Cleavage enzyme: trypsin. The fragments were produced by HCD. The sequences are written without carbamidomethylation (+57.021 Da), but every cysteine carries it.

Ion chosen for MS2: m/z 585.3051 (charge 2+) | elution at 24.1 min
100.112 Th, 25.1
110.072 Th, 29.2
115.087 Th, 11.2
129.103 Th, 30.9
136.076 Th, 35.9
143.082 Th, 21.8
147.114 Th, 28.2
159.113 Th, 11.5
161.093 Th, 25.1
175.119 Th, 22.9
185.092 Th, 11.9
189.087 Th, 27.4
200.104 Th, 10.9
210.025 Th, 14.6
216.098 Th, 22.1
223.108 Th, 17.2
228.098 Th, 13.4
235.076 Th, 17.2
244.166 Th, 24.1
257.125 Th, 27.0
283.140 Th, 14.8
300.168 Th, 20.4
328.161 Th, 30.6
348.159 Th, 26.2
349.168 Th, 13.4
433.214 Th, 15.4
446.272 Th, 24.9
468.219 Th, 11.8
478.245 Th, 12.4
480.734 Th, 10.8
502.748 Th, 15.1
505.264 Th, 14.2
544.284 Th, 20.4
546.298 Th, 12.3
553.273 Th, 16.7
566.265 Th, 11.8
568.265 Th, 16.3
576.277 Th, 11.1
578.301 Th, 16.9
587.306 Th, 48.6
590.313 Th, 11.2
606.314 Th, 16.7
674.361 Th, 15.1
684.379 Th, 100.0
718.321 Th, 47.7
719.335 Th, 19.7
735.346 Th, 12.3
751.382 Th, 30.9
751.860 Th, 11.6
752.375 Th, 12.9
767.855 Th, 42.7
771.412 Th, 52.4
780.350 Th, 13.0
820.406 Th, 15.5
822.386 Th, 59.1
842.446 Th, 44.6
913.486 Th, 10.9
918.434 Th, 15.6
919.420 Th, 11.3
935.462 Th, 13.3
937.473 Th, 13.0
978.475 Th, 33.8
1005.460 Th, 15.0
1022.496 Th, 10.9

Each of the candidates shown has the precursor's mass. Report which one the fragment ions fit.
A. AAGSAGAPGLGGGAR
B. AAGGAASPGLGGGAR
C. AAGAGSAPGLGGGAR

It's B: AAGGAASPGLGGGAR. The b and y ions that match come to 4 for A, 9 for B and 6 for C.

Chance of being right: 0.99
Assignments: y1+ at 175.119, y8+ at 684.379, y9+ at 771.412, y10+ at 842.446, y11+ at 913.486, b2+ at 143.082, b3+ at 200.104, b4+ at 257.125, b5+ at 328.161, y13-H2O++ at 505.264, b7-H2O+ at 468.219, a2+ at 115.087, a5+ at 300.168